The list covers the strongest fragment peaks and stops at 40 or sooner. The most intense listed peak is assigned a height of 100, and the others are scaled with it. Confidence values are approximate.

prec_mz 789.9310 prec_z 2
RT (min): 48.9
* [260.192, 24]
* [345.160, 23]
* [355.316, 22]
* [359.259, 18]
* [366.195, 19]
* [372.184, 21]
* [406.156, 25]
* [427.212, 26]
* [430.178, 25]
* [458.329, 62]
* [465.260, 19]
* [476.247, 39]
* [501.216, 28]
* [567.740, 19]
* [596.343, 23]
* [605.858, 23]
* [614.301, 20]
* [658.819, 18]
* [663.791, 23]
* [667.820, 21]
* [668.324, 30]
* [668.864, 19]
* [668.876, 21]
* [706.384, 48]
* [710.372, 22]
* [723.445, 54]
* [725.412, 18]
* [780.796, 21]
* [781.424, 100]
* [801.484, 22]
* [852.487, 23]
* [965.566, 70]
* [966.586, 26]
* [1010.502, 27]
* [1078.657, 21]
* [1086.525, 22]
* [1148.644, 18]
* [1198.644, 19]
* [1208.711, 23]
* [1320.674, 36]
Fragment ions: 260.192 = y2+; 359.259 = y3+; 458.329 = y4+; 723.445 = y6+; 852.487 = y7+; 965.566 = y8+; 1078.657 = y9+; 668.876 = y11++; 725.412 = y12++; 501.216 = b4+; 614.301 = b5+; 781.424 = prec-NH3++
Assignment: ELEELLEHQVVLK
Conf.: 99%
Elemental formula: C71H119N17O23; Mass error: -12.0 ppm; Intensity explained: 40%; Backbone bonds with an ion: 9 of 12; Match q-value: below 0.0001; Neutral mass: 1577.847 Da; Order not fixed by the main ion series: H8-Q9, L12-K13

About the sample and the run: Washed sperm were sonicated in lysis buffer, and protein was quantified by BCA and digested with trypsin. Peptides were separated on a 25 cm C18 column with a nanoElute UHPLC and analysed label-free on a timsTOF Pro in PASEF mode. Sample conditions: organism: Macaca fascicularis; material: sperm. Proteins were subjected to digestion with trypsin. Acquisition was done on timsTOF Pro.